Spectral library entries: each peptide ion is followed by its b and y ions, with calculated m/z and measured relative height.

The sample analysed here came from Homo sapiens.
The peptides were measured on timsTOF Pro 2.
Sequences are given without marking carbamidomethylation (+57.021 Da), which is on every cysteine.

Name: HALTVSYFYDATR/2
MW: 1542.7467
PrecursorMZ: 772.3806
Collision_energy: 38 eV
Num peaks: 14
209.1033 999 b2
322.1874 343 b3
347.2037 313 y3
423.2350 75 b4
522.3035 82 b5
625.2940 477 y5
772.3624 201 y6
772.3988 373 b7
919.4672 75 b8
1022.4578 164 y8
1082.5305 365 b9
1121.5262 82 y9
1222.5739 268 y10
1335.6580 186 y11

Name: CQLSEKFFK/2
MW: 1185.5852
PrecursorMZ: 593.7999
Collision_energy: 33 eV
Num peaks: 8
289.0965 925 b2
441.2496 676 y3
569.3446 338 y4
698.3872 999 y5
785.4192 147 y6
893.4186 147 b7
898.5033 323 y7
1026.5619 147 y8

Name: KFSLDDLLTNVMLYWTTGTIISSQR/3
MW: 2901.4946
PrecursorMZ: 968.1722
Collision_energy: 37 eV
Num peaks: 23
390.2096 554 y3
477.2416 421 y4
590.3256 144 y5
591.3137 132 b5
623.8375 169 b11++
625.3304 999 y11++
689.3578 120 b12++
703.4097 602 y6
706.8621 782 y12++
804.4574 132 y7
819.4247 566 b7
827.4315 301 b14++
861.4789 325 y8
878.4586 578 y15++
920.4711 470 b15++
932.5088 132 b8
962.5266 277 y9
970.9949 144 b16++
1063.5742 325 y10
1100.5533 144 b19++
1213.6375 265 b21++
1249.6536 433 y11
1653.8557 518 b14

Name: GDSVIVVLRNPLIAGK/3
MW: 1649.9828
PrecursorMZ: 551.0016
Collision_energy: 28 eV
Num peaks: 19
204.1343 74 y2
260.0877 74 b3
275.1714 302 y3
359.1561 174 b4
388.2554 382 y4
472.2402 282 b5
491.3138 416 y9++
501.3395 355 y5
540.8480 537 y10++
590.3823 349 y11++
598.3923 268 y6
646.9243 999 y12++
696.4585 442 y13++
712.4352 369 y7
739.9745 261 y14++
981.6204 80 y9
1080.6888 322 y10
1179.7572 161 y11
1292.8413 288 y12

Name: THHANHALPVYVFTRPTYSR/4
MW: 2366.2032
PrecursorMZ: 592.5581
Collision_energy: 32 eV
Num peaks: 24
239.1139 69 b2
349.6595 510 b6++
376.1728 413 b3
385.1781 276 b7++
425.2143 96 y3
440.7354 296 y7++
441.7201 76 b8++
447.2099 193 b4
514.2696 696 y8++
526.2620 372 y4
539.7807 296 b10++
561.2528 413 b5
563.8038 186 y9++
623.3148 400 y5
645.3355 723 y10++
694.8697 338 y11++
698.3117 69 b6
743.3961 999 y12++
744.3807 358 b13++
769.3489 152 b7
799.9381 214 y13++
835.4567 186 y14++
880.4636 158 y7
882.4329 152 b8

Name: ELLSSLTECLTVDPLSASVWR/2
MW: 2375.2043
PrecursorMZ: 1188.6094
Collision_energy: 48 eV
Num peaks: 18
361.1983 685 y2
460.2667 143 y3
547.2987 699 y4
618.3358 300 y5
705.3679 143 y6
744.4138 143 b7
915.5047 757 y8
1030.5316 885 y9
1033.4871 799 b9
1129.6000 999 y10
1146.5710 157 b10
1230.6477 714 y11
1247.6188 328 b11
1343.7318 143 y12
1346.6873 557 b12
1461.7141 171 b13
1503.7625 500 y13
1632.8051 143 y14